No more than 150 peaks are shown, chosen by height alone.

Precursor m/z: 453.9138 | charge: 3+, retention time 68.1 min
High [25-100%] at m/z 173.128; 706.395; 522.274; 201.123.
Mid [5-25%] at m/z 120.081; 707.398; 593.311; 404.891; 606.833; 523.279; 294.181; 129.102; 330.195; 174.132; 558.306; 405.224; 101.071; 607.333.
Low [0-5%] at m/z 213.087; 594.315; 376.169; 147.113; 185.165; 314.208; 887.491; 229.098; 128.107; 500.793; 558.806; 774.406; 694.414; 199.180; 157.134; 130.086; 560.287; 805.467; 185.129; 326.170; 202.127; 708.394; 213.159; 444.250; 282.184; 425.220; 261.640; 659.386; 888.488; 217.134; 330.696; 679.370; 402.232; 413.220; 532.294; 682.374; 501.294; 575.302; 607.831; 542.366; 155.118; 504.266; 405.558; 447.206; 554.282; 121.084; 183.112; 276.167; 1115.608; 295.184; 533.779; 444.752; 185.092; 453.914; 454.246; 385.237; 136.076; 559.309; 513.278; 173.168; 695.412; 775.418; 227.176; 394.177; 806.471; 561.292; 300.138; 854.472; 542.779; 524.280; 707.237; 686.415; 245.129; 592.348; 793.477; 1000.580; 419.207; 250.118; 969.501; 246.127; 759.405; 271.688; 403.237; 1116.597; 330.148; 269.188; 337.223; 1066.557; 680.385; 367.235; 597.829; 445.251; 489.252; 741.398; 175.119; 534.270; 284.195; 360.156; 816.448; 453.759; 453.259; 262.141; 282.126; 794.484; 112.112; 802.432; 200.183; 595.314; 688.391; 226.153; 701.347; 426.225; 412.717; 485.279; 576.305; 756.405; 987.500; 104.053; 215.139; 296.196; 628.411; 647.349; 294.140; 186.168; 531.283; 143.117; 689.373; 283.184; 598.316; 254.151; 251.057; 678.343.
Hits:
1) FPDILDNRIEK, near certain, 99%
Modified residues: none; Elemental formula: C61H98N16O19; Precursor error: +0.1 ppm; Matched intensity: 22%; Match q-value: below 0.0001; Neutral mass: 1358.720 Da
Fragment assignments: Imm-F (120.08), Imm-F isotope (121.08), y(1)-18 (129.10), y(1)-17 (130.09), y(1) (147.11), a(2) (217.13), b(2) (245.13), y(5)^2 (330.20), y(5)^2 isotope (330.70), b(3) (360.16), y(10)^3 (404.89), y(10)^3 isotope (405.22), y(10)^3 2nd isotope (405.56), y(7)^2 (444.25), y(7)^2 isotope (444.75), y(7)^2 2nd isotope (445.25), precursor^3 (453.91), precursor^3 isotope (454.25), y(8)^2 (500.79), y(8)^2 isotope (501.29), y(9)^2 (558.31), y(9)^2 isotope (558.81), y(9)^2 2nd isotope (559.31), y(10)-18^2 (597.83), y(10)^2 (606.83), y(10)^2 isotope (607.33), y(10)^2 2nd isotope (607.83), y(5) (659.39), b(6) (701.35), y(6)-18 (756.41), y(6) (774.41), y(7) (887.49), y(7) isotope (888.49), y(8) (1000.58), y(9) (1115.61)
Another precursor seems to contribute: TVLAPMFK, charge 2, m/z 453.76; its peaks: b(2) (201.12), y(2) (294.18), b(3) (314.21), y(3) (425.22), y(4) (522.27), y(5) (593.31), y(6) (706.40), y(7) (805.47)

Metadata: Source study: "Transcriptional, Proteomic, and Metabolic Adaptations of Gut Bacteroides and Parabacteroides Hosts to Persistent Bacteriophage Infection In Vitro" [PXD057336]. Proteins were digested with trypsin. The instrument in this experiment was Orbitrap Exploris 480; ions were fragmented by HCD.